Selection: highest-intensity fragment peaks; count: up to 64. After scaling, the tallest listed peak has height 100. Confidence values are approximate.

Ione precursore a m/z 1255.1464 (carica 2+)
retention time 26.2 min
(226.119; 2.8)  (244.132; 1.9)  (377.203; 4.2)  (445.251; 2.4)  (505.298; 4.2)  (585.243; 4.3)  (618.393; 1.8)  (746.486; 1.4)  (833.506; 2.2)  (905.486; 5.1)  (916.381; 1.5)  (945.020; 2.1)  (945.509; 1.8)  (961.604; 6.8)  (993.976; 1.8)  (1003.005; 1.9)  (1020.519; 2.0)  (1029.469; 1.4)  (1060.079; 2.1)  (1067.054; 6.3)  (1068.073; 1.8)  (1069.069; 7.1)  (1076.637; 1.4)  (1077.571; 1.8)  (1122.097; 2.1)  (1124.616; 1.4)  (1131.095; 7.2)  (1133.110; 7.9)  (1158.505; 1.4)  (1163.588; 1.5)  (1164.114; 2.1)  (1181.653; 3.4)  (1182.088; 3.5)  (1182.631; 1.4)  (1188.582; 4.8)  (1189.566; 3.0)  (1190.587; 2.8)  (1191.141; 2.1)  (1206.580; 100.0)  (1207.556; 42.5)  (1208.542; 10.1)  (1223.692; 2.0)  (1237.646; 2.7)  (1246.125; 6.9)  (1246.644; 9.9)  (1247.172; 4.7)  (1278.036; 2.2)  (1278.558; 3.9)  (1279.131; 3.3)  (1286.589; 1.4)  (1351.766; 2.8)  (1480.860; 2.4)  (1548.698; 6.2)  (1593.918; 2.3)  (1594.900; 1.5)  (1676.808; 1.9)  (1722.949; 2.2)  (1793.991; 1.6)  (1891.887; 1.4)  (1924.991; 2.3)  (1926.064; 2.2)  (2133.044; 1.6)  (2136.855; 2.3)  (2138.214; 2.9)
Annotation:
m/z 377.203: y3 +KTE
m/z 505.298: y4 +K
m/z 618.393: y5 +L
m/z 746.486: y6 +K
m/z 833.506: y7 +S
m/z 961.604: y8 +K
m/z 1076.637: y9 +D
m/z 1223.692: y10 +F
m/z 1480.860: y12 +EK
m/z 1593.918: y13 +I
m/z 1722.949: y14 +E
m/z 1793.991: y15 +A
m/z 1020.519: y17(2+) +DM
m/z 1069.069: y18(2+) +P
m/z 1133.110: y19(2+) +K
m/z 585.243: b5
m/z 916.381: b8 +MAE
m/z 1029.469: b9 +I
m/z 1158.505: b10 +E
m/z 1286.589: b11 +K
m/z 1548.698: b13 +FD
m/z 1676.808: b14 +K
m/z 1891.887: b16 +SK
m/z 1003.005: b17(2+) +L
m/z 1067.054: b18(2+) +K
m/z 1131.095: b19(2+) +K
m/z 1060.079: y18-H2O(2+)
m/z 1124.616: y19-NH3(2+)
m/z 1122.097: b19-H2O(2+)
m/z 1246.125: parent-H2O(2+)
m/z 1246.644: parent-NH3(2+)
Top candidate: [+42.0106]-SDKPDMAEIEKFDKSKLKKTE (0.99)
Modified residues: acetylation on the N-terminus
Error: +0.0 ppm
Share of listed intensity explained: 32%
Bond coverage: 18 of 20
Taxon: Homo sapiens
Residues the ladder does not order: S1-D2, T20-E21

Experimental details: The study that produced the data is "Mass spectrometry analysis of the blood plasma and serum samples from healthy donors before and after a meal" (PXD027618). The biological source of the sample is Homo sapiens. Conditions of this sample: material: blood serum; clinical group: healthy; extract: endogenous peptides (below 10 kDa ultrafiltrate, C18 desalted). Enzyme field: none; sample not digested. Spectra were acquired on Q Exactive HF.